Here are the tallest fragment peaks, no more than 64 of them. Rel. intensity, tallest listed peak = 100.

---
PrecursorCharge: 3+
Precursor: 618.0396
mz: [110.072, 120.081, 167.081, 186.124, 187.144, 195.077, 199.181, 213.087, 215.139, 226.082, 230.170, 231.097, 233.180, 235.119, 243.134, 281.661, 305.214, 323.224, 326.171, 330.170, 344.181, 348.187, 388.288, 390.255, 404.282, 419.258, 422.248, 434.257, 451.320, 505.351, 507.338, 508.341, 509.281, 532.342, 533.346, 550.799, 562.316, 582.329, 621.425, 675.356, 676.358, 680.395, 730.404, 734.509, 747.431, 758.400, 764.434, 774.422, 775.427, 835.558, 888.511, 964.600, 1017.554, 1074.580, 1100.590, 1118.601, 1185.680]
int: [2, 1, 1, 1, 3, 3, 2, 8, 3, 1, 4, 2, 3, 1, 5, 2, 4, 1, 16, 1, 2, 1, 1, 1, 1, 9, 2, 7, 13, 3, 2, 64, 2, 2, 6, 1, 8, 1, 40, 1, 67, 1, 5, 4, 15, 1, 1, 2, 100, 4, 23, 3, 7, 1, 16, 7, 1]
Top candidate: [TMTpro]-EQNVIETLIGK[TMTpro]
Reliability: 0.99
PTMs: a TMTpro tag on the N-terminus and a TMTpro tag on K11
Molecular formula: C70[13C]14H144N16[15N]4O25
Matched intensity: 86%
Backbone bonds with an ion: 10 of 10
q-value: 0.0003
From protein: T-complex protein 1 subunit epsilon (CCT5, A0A9F2N5K7)
Residues: 503-513
Taxon: Python bivittatus
Observed mass: 1851.097 Da
Order taken from the database: none
Fragment assignments: 451.32 (y1); 508.34 (y2); 621.43 (y3); 734.51 (y4); 835.56 (y5); 964.60 (y6); 434.26 (b1); 562.32 (b2); 676.36 (b3); 775.43 (b4); 888.51 (b5); 1017.55 (b6); 1118.60 (b7); 758.40 (b4-NH3); 1100.59 (b7-H2O); 747.43 (a4); 187.14 (internal-TL-CO); 213.09 (internal-ET-H2O); 215.14 (internal-TL); 231.10 (internal-ET); 243.13 (internal-IE); 326.17 (internal-IET-H2O); 344.18 (internal-IET); 305.21 (whole tag)

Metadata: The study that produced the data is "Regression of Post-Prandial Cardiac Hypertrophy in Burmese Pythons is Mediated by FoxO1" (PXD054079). Taxonomy: Python bivittatus. Recorded for this sample: material: heart ventricle tissue; mixed: pooled feeding timepoints (TMT multiplex). enzyme=trypsin. The instrument used was Q Exactive HF-X. Where isotope peaks gave a fragment's charge, it was converted to its singly charged m/z.